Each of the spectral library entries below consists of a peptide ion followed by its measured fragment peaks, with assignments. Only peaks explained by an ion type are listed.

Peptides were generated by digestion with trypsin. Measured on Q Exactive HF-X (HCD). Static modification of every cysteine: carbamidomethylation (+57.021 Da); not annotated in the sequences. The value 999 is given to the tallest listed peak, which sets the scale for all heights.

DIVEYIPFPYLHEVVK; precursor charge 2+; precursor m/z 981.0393
mz: 136.077, abundance: 24, id: immonium Y
mz: 147.115, abundance: 25, id: y1
mz: 201.126, abundance: 151, id: a2
mz: 217.137, abundance: 26, id: internal-PF-CO
mz: 229.121, abundance: 484, id: b2
mz: 245.132, abundance: 27, id: internal-PF
mz: 246.185, abundance: 19, id: y2
mz: 265.122, abundance: 23, id: internal-EY-CO
mz: 293.117, abundance: 66, id: internal-EY
mz: 328.191, abundance: 280, id: b3
mz: 342.208, abundance: 32, id: internal-IVE
mz: 392.187, abundance: 205, id: internal-VEY
mz: 429.241, abundance: 47, id: a4
mz: 439.224, abundance: 23, id: b4-H2O
mz: 457.236, abundance: 617, id: b4
mz: 474.299, abundance: 20, id: y4
mz: 492.786, abundance: 29, id: y8++
mz: 505.272, abundance: 40, id: internal-IVEY
mz: 592.306, abundance: 124, id: a5
mz: 602.290, abundance: 43, id: b5-H2O
mz: 611.360, abundance: 93, id: y5
mz: 614.849, abundance: 69, id: y10++
mz: 618.339, abundance: 25, id: internal-PFPYL
mz: 620.301, abundance: 404, id: b5
mz: 640.317, abundance: 23, id: internal-PYLHE
mz: 671.393, abundance: 29, id: y11++
mz: 705.391, abundance: 23, id: a6
mz: 724.447, abundance: 27, id: y6
mz: 733.386, abundance: 51, id: b6
mz: 739.386, abundance: 26, id: internal-PYLHEV
mz: 755.399, abundance: 50, id: internal-PFPYLH
mz: 984.557, abundance: 210, id: y8
mz: 1131.635, abundance: 41, id: y9
mz: 1210.672, abundance: 21, id: y10-H2O
mz: 1228.689, abundance: 999, id: y10
mz: 1341.775, abundance: 105, id: y11
mz: 1504.839, abundance: 56, id: y12
mz: 1633.883, abundance: 32, id: y13
Estimated confidence: 99%

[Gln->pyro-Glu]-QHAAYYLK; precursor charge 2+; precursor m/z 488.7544
mz: 101.109, abundance: 34, id: immonium K
mz: 110.073, abundance: 66, id: immonium H
mz: 129.104, abundance: 999, id: y1-H2O
mz: 130.088, abundance: 256, id: y1-NH3
mz: 136.078, abundance: 146, id: immonium Y
mz: 147.115, abundance: 408, id: y1
mz: 221.106, abundance: 204, id: a2
mz: 242.189, abundance: 58, id: y2-H2O
mz: 249.101, abundance: 310, id: b2
mz: 260.200, abundance: 259, id: y2
mz: 306.149, abundance: 46, id: internal-AAY
mz: 320.139, abundance: 148, id: b3
mz: 391.178, abundance: 201, id: b4
mz: 398.176, abundance: 32, id: internal-AYY
mz: 423.265, abundance: 53, id: y3
mz: 526.247, abundance: 80, id: a5
mz: 554.242, abundance: 207, id: b5
mz: 586.330, abundance: 57, id: y4
mz: 657.371, abundance: 72, id: y5
mz: 728.407, abundance: 120, id: y6
Estimated confidence: 99%

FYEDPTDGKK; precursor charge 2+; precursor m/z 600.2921
mz: 102.057, abundance: 92, id: immonium E
mz: 120.083, abundance: 866, id: immonium F
mz: 129.104, abundance: 491, id: y1-H2O
mz: 130.088, abundance: 93, id: y1-NH3
mz: 136.078, abundance: 484, id: immonium Y
mz: 147.115, abundance: 212, id: y1
mz: 283.148, abundance: 999, id: a2
mz: 311.143, abundance: 261, id: b2
mz: 332.234, abundance: 87, id: y3
mz: 526.754, abundance: 112, id: y9++
mz: 645.367, abundance: 609, id: y6
mz: 760.393, abundance: 211, id: y7
mz: 871.422, abundance: 102, id: y8-H2O
mz: 889.440, abundance: 488, id: y8
mz: 1052.503, abundance: 113, id: y9
Estimated confidence: 99%